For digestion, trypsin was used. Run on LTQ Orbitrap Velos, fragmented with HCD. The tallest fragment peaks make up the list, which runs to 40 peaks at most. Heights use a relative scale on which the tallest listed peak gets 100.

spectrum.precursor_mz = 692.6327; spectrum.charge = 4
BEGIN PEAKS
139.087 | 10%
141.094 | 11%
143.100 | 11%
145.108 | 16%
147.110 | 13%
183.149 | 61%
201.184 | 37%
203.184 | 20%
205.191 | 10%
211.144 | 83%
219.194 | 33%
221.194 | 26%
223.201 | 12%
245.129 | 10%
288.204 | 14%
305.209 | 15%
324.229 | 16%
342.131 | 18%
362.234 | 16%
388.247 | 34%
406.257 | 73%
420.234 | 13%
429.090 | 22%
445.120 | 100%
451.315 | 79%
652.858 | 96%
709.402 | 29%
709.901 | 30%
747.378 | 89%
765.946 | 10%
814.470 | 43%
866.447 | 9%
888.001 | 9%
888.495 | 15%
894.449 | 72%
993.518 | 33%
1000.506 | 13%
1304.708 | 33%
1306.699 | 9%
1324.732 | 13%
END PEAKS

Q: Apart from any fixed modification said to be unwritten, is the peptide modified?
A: Yes - an iTRAQ 8-plex tag on the N-terminus and an iTRAQ 8-plex tag on K18.

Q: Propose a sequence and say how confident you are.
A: (itraq8)-TPEDFVFPLLPNEELRDK(itraq8)
How sure: 99%

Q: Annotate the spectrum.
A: internal PL-CO = 183.149, internal PL = 211.144, internal FP = 245.129, whole tag = 305.209, internal PLL = 324.229, internal PED = 342.131, b1 = 406.257, y1 = 451.315, y8++ = 652.858, y9++ = 709.402, y9++ M+1 = 709.901, b4 = 747.378, y10++ = 765.946, y11++ = 814.470, a5 = 866.447, y12++ = 888.001, y12++ M+1 = 888.495, b5 = 894.449, b6 = 993.518, y8 = 1304.708

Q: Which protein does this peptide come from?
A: E3 ubiquitin-protein ligase ARIH2 (Arih2, A0A8I6A0Y1, Rattus norvegicus), residues 195 to 212.